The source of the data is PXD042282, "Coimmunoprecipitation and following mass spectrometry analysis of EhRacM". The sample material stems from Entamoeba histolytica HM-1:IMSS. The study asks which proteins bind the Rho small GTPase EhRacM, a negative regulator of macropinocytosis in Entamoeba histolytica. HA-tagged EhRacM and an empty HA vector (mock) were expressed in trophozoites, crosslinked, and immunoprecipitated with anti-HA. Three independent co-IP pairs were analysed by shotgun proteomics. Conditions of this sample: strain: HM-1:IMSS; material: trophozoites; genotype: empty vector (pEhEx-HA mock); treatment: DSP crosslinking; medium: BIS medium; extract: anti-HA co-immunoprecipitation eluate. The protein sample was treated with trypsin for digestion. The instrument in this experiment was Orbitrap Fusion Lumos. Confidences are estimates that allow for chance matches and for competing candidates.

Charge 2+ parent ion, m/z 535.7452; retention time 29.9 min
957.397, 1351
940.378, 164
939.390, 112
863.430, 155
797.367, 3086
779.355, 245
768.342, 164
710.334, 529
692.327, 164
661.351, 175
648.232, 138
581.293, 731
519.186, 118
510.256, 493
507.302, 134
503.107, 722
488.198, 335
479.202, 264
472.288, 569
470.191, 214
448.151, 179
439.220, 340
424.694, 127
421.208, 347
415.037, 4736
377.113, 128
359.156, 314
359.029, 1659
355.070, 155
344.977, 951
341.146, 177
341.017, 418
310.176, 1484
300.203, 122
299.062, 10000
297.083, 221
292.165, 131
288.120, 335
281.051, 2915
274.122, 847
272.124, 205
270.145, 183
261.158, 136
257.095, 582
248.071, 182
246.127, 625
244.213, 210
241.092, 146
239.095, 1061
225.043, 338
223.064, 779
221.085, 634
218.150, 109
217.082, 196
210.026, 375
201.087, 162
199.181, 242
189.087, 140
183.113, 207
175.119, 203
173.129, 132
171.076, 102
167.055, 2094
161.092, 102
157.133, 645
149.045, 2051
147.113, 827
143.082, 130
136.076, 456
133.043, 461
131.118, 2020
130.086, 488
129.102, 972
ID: LC[Carbamidomethyl]SEAAEYK
Confidence in the match: confident, 99%
Mods: carbamidomethylation on C2
Elemental formula: C45H71N11O17S
Cleavages seen: 8 of 8
From protein: deoxyribose-phosphate aldolase (EHI_121800, C4M5C6)
Fragment assignments:
* 147.113 = y1 +K
* 310.176 = y2 +Y
* 439.220 = y3 +E
* 510.256 = y4 +A
* 581.293 = y5 +A
* 710.334 = y6 +E
* 797.367 = y7 +S
* 957.397 = y8 +C[Carbamidomethyl]
* 479.202 = y8++
* 274.122 = b2 +LC[Carbamidomethyl]
* 129.102 = y1-H2O
* 130.086 = y1-NH3
* 292.165 = y2-H2O
* 421.208 = y3-H2O
* 692.327 = y6-H2O
* 779.355 = y7-H2O
* 939.390 = y8-H2O
* 940.378 = y8-NH3
* 246.127 = a2
* 272.124 = int(EAA)
* 288.120 = int(SEA)
* 359.156 = int(SEAA)
* 377.113 = int(C[Carbamidomethyl]SE)
* 448.151 = int(C[Carbamidomethyl]SEA)
* 133.043 = C(cam) immonium
* 136.076 = Y immonium